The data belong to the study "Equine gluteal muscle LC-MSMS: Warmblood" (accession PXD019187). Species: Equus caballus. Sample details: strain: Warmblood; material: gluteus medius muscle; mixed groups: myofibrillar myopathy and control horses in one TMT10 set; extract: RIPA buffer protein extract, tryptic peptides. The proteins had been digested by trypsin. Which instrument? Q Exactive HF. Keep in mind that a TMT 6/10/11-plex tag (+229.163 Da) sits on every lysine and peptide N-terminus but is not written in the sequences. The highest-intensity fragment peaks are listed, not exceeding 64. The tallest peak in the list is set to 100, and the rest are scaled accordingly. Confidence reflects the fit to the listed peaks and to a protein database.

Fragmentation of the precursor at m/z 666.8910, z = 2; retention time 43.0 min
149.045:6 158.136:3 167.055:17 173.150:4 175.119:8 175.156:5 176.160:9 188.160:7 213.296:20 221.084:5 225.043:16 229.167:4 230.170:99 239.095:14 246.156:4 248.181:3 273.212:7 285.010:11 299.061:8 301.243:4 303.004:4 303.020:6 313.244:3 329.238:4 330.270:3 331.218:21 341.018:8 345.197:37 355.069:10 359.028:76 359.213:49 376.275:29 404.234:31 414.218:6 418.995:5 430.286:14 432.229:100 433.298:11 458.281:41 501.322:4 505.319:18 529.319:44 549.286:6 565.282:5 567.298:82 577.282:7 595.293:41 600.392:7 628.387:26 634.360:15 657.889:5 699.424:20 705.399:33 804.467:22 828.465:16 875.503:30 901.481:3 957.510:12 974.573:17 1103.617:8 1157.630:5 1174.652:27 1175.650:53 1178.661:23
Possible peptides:
#1 EVAVAEEK [firm, 99%]
PTMs: only the fixed ones
Calculated monoisotopic mass: 1331.7702 Da
Intensity explained: 42%
Protein: Titin (TTN, A0A5F5PKC5)
Residues: 9538-9545
Neutral mass: 1331.767 Da
Labelled peaks: 230.170 -> tag ion, 359.213 -> b_1, 529.319 -> b_3, 458.281 -> b_2, 705.399 -> y_4, 875.503 -> y_6, 376.275 -> y_1, 628.387 -> b_4, 804.467 -> y_5, 331.218 -> a_1, 699.424 -> b_5, 505.319 -> y_2, 974.573 -> y_7, 828.465 -> b_6, 634.360 -> y_3, 430.286 -> a_2, 957.510 -> b_7, 600.392 -> a_4, 657.889 -> precursor-H2O 2+, 501.322 -> a_3